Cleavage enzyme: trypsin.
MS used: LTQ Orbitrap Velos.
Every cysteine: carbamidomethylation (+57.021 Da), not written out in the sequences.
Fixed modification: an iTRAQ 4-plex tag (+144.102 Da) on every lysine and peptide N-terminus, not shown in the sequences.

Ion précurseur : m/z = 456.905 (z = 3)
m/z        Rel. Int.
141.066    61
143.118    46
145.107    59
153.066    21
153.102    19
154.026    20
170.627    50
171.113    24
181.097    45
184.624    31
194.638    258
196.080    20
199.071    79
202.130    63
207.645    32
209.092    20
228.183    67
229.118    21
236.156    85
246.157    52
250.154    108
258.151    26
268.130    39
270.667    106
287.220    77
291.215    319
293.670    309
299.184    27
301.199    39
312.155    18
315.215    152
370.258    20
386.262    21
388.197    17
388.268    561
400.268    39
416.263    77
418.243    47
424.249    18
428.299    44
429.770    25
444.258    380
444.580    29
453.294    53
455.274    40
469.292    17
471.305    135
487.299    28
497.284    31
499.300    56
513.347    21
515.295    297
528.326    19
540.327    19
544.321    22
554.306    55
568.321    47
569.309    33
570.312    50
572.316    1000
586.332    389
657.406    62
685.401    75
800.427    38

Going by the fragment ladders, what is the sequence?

In neutral form, the 3+ precursor at m/z 456.905 has a mass of 1367.693 Da.

b ladder from the N-terminus, baseline proton = 1.007:
b1 202.130: +201.123 = G with the terminal +144.10
b2 315.215: +113.085 = L/I
b3 444.258: +129.043 = E
b4 515.295: +71.037 = A
b5 572.316: +57.021 = G
b6 685.401: +113.085 = L/I
b7 800.427: +115.026 = D
(MH+ - H2O) less the final b ion: 550.26 = an unresolved gap

These singly charged ions give only part of the sequence: GLEAGLD[550.26 Da]. Mass does not tell L from I, so L stands for either.

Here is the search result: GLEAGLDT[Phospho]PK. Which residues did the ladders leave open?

550.26 = T[Phospho]PK[iTRAQ4plex] (calculated 550.264)
Its calculated mass is 1367.694 Da, and the precursor gives 1367.693.

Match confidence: 0.99
Peak labels: b5 572.32; y2 388.27; y4-98 586.33; b3 444.26; y1 291.22; y4-98^2+ 293.67; b4 515.30; y2^2+ 194.64; b2 315.22; y3-98 471.31; y3-98^2+ 236.16; a2 287.22; a3 416.26; b6 685.40; b1 202.13; a6 657.41; tag ion 145.11; b5-18 554.31; int GL-28 143.12; b7 800.43; b4-18 497.28; a4 487.30; int GL 171.11; a5 544.32; int LD 229.12; y2-18 370.26; parent-98^3+ 424.25